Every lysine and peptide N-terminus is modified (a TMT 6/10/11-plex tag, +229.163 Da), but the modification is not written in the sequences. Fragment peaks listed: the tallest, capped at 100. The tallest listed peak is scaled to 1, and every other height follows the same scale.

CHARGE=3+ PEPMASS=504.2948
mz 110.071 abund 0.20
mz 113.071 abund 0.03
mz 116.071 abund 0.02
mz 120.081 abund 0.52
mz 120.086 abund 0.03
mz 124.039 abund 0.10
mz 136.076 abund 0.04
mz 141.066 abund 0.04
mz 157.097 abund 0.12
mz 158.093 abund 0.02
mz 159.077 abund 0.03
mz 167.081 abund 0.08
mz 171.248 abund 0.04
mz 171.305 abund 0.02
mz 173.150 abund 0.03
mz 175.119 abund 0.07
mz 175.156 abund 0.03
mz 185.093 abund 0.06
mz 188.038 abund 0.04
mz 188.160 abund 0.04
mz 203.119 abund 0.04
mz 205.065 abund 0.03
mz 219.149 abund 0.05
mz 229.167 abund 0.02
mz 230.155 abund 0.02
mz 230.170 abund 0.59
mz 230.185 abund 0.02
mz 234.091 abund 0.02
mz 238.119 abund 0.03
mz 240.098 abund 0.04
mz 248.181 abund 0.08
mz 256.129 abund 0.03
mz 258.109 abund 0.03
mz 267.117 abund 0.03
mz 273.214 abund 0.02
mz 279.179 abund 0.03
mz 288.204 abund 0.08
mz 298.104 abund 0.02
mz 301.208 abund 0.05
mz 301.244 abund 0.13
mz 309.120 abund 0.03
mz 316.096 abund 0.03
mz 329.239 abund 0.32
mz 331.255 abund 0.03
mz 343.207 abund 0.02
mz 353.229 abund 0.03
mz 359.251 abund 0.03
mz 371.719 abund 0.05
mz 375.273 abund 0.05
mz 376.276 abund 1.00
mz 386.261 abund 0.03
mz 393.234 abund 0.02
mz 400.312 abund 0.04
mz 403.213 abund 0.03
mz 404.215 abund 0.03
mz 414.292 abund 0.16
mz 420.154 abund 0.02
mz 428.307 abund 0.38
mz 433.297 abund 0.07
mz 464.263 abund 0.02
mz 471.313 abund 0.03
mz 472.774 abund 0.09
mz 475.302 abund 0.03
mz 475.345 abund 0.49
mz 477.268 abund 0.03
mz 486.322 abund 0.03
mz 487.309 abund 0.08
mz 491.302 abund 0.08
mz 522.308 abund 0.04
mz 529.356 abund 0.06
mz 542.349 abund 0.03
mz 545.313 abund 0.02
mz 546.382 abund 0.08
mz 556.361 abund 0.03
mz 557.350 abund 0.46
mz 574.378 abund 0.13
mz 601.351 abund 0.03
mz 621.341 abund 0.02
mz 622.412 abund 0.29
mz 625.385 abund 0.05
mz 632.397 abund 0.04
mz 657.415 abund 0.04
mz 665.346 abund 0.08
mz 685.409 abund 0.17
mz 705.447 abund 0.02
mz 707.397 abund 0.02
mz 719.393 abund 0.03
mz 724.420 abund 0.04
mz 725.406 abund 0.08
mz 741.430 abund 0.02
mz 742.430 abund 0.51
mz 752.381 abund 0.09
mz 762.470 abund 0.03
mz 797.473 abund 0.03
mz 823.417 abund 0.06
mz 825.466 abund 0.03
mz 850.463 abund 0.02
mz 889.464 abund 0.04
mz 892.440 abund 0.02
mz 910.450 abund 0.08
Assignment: VVEQGM(+15.99)FVK
Posterior probability: 0.99
Error: -0.3 ppm
Share of listed intensity explained: 61%
Bond coverage: 8 of 8
Source protein: Ubiquitin carboxyl-terminal hydrolase 15 (USP15, Q9Y4E8)
Residues: 117-125
Annotated peaks: 376.276 [y1]; 475.345 [y2]; 622.412 [y3]; 329.239 [b1]; 428.307 [b2]; 557.350 [b3]; 685.409 [b4]; 742.430 [b5]; 889.464 [b6]; 359.251 [y1-17]; 705.447 [y4-64]; 762.470 [y5-64]; 724.420 [b5-18]; 725.406 [b5-17]; 825.466 [b6-64]; 301.244 [a1]; 400.312 [a2]; 529.356 [a3]; 657.415 [a4]; 205.065 [internal GM(+15.99)]; 240.098 [internal EQ-18]; 258.109 [internal EQ]; 120.081 [imm(F)]; 230.170 [intact tag]

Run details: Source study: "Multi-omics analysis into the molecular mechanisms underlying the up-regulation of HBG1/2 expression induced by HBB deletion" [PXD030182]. Taxonomy: Homo sapiens. The sample: strain: HUDEP2; material: cells; mixed conditions: wild type and HBB knockout. The protease here was trypsin. Tandem mass spectra were obtained on LTQ Orbitrap by means of HCD fragmentation.